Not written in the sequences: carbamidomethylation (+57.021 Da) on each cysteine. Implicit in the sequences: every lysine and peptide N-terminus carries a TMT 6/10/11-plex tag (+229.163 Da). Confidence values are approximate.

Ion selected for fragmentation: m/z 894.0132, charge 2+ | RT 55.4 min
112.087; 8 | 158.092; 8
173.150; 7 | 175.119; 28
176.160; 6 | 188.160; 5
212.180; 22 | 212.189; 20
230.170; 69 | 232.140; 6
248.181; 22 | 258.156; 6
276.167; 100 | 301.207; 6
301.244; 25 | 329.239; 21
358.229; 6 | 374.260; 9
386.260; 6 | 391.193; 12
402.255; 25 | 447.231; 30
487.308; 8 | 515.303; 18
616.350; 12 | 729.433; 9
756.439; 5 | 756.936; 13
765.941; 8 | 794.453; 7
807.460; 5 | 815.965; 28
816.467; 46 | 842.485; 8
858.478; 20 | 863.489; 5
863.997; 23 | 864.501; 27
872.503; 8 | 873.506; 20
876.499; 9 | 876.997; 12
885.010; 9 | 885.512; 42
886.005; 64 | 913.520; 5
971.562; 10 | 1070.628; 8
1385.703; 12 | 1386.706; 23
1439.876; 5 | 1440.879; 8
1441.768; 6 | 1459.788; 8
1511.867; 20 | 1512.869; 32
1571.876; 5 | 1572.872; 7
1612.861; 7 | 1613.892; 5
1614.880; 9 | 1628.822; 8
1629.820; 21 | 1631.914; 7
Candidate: VGETIEIVGLRDTR (99%)
Mods: only the fixed ones
Molecular formula: C74[13C]4H136N21[15N]O25
Calculated monoisotopic mass: 1786.0152 Da
Precursor mass error: -1.8 ppm
Explained intensity: 46%
Backbone bonds with an ion: 11 of 13
Measured neutral mass: 1786.012 Da
Explained peaks:
112.087; 8 Imm-R-NH3 | 158.092; 8 y1-NH3
173.150; 7 unknown | 175.119; 28 y1
176.160; 6 unknown | 188.160; 5 unknown
212.180; 22 unknown | 212.189; 20 unknown
230.170; 69 cleaved tag | 232.140; 6 unknown
248.181; 22 unknown | 258.156; 6 y2-H2O
276.167; 100 y2 | 301.207; 6 unknown
301.244; 25 a1 | 329.239; 21 b1
358.229; 6 unknown | 374.260; 9 unknown
386.260; 6 b2 | 391.193; 12 y3
402.255; 25 unknown | 447.231; 30 unknown
487.308; 8 a3 | 515.303; 18 b3
616.350; 12 b4 | 729.433; 9 b5
756.439; 5 b12²⁺ | 756.936; 13 unknown
765.941; 8 unknown | 794.453; 7 unknown
807.460; 5 unknown | 815.965; 28 unknown
816.467; 46 y7 | 842.485; 8 unknown
858.478; 20 b6 | 863.489; 5 unknown
863.997; 23 unknown | 864.501; 27 unknown
872.503; 8 unknown | 873.506; 20 unknown
876.499; 9 unknown | 876.997; 12 unknown
885.010; 9 p-H2O²⁺ | 885.512; 42 unknown
886.005; 64 unknown | 913.520; 5 unknown
971.562; 10 b7 | 1070.628; 8 b8
1385.703; 12 unknown | 1386.706; 23 unknown
1439.876; 5 unknown | 1440.879; 8 unknown
1441.768; 6 y13-NH3 | 1459.788; 8 unknown
1511.867; 20 b12 | 1512.869; 32 b12 iso1
1571.876; 5 unknown | 1572.872; 7 unknown
1612.861; 7 unknown | 1613.892; 5 unknown
1614.880; 9 unknown | 1628.822; 8 unknown
1629.820; 21 unknown | 1631.914; 7 unknown

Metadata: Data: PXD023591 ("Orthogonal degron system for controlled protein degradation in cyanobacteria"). Sample from Synechococcus elongatus PCC 7942 = FACHB-805. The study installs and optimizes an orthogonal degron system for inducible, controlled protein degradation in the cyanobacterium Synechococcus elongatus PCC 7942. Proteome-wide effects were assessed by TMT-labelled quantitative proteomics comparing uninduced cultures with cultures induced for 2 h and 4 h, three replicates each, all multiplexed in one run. Proteins were digested with trypsin.